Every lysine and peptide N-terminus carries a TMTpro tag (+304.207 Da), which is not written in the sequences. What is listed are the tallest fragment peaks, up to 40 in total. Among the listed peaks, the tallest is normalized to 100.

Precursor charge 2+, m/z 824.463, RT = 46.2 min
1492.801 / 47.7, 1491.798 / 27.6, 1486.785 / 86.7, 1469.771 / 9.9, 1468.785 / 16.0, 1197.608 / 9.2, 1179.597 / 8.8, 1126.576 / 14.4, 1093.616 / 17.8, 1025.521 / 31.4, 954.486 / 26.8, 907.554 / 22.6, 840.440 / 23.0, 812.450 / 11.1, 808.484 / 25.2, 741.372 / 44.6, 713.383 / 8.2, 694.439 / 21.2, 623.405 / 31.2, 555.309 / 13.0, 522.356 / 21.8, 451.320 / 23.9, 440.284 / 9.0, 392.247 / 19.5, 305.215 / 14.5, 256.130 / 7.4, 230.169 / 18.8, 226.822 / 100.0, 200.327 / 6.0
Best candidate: SYGEVNATAK, very high, 99%
Modifications: only the fixed ones
Monoisotopic mass: 1646.9125 Da
Cleavages seen: 8 of 9
Source protein: Large ribosomal subunit protein uL10 (rplJ, Q6MJ05)
Residues: 92-101
Taxon: Bdellovibrio bacteriovorus
Measured neutral mass: 1646.911 Da
Specificity: one end was not made by the enzyme
Assignments:
1492.801 / 47.7 <unknown>, 1491.798 / 27.6 <unknown>, 1486.785 / 86.7 <unknown>, 1469.771 / 9.9 <unknown>, 1468.785 / 16.0 <unknown>, 1197.608 / 9.2 <b9>, 1179.597 / 8.8 <b9-H2O>, 1126.576 / 14.4 <b8>, 1093.616 / 17.8 <y8>, 1025.521 / 31.4 <b7>, 954.486 / 26.8 <b6>, 907.554 / 22.6 <y6>, 840.440 / 23.0 <b5>, 812.450 / 11.1 <a5>, 808.484 / 25.2 <y5>, 741.372 / 44.6 <b4>, 713.383 / 8.2 <a4>, 694.439 / 21.2 <y4>, 623.405 / 31.2 <y3>, 555.309 / 13.0 <b2>, 522.356 / 21.8 <y2>, 451.320 / 23.9 <y1>, 440.284 / 9.0 <unknown>, 392.247 / 19.5 <b1>, 305.215 / 14.5 <tag ion>, 256.130 / 7.4 <unknown>, 230.169 / 18.8 <unknown>, 226.822 / 100.0 <unknown>, 200.327 / 6.0 <unknown>

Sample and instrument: The sample was digested using trypsin. The spectra were recorded on Orbitrap Fusion Lumos.